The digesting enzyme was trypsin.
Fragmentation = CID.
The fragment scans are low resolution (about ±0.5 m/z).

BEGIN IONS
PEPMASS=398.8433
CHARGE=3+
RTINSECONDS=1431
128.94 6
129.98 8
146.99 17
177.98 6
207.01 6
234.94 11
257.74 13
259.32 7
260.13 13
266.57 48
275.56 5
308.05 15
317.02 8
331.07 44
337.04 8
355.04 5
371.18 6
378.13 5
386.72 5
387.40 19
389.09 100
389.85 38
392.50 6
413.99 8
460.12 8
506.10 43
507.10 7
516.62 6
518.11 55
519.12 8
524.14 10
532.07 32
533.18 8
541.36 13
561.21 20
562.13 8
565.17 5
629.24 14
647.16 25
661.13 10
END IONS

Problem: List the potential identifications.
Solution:
#1 EQMEC(+57.02)QLEK (near certain)

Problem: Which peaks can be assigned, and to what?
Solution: 129.98: y(1)-NH3, 146.99: y(1), 389.09: y(3) or b(3), 518.11: b(4), 519.12: b(4) isotope, 661.13: b(5)-NH3

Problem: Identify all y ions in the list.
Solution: y1.

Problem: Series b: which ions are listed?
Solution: b4.

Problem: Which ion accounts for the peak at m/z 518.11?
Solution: The signal at m/z 518.11 is annotated b(4): the first 4 residues (EQME), charge 1+.